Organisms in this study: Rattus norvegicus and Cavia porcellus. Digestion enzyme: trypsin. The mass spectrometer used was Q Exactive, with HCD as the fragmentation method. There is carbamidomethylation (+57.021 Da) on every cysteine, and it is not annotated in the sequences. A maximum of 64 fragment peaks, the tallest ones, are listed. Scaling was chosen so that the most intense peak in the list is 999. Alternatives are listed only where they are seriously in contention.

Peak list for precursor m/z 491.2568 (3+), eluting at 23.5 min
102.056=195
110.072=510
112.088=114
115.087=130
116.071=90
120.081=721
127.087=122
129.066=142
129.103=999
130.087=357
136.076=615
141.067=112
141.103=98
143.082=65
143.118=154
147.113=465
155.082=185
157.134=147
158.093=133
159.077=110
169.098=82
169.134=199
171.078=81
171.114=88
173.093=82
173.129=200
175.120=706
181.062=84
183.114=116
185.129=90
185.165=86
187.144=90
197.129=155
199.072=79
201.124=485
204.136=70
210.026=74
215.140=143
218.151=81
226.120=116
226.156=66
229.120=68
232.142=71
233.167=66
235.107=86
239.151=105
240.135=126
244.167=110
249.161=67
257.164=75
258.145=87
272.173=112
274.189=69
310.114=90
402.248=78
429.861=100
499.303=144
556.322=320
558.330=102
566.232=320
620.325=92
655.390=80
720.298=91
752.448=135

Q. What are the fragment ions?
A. y1 (175.120), y2 (274.189), y4 (402.248), y5 (499.303), y6 (556.322), y7 (655.390), y8 (752.448), b3 (310.114), b6 (566.232), b8 (720.298), y1-NH3 (158.093), y2-NH3 (257.164), int(GPA) (226.120), imm(H) (110.072), imm(R-NH3) (112.088)

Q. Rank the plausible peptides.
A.
* DGHAGQPGPVGPAGVR, probability 99%

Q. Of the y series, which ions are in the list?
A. y1, y2, y4, y5, y6, y7 and y8.

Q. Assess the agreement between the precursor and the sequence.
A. The calculated value is m/z 491.2515, and the resulting error is +10.7 ppm.

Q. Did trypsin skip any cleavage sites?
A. There are none.

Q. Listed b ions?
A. b3, b6 and b8.